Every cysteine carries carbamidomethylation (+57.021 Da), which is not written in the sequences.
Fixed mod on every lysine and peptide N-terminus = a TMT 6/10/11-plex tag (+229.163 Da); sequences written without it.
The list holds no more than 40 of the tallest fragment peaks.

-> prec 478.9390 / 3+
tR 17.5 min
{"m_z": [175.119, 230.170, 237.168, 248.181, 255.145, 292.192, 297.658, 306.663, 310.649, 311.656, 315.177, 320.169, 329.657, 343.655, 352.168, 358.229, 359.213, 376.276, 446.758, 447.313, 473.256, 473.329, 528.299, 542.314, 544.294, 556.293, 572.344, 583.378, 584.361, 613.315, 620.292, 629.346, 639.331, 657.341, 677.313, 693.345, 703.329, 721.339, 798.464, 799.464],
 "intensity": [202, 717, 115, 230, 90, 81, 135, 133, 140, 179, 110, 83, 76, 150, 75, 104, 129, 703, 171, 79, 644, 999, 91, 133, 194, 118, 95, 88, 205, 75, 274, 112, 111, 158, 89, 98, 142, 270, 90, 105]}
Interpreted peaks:
376.276  y1
473.329  y2
237.168  y2 2+
359.213  b1
473.256  b2
620.292  b3
721.339  b4
583.378  y3-H2O
584.361  y3-NH3
556.293  b3-CH4SO
657.341  b4-CH4SO
703.329  b4-H2O
693.345  a4
230.170  whole tag
Candidate sequences:
#1 ENM(ox)TLQPK - confident
Chemical formula: C56[13C]8H109N13[15N]2O19S
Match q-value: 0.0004

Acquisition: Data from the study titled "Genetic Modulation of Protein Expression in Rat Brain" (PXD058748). Organism: Rattus norvegicus. Experimental condition: material: whole brain. The digestion used trypsin. Spectra were acquired by HCD fragmentation; the instrument was Orbitrap Fusion.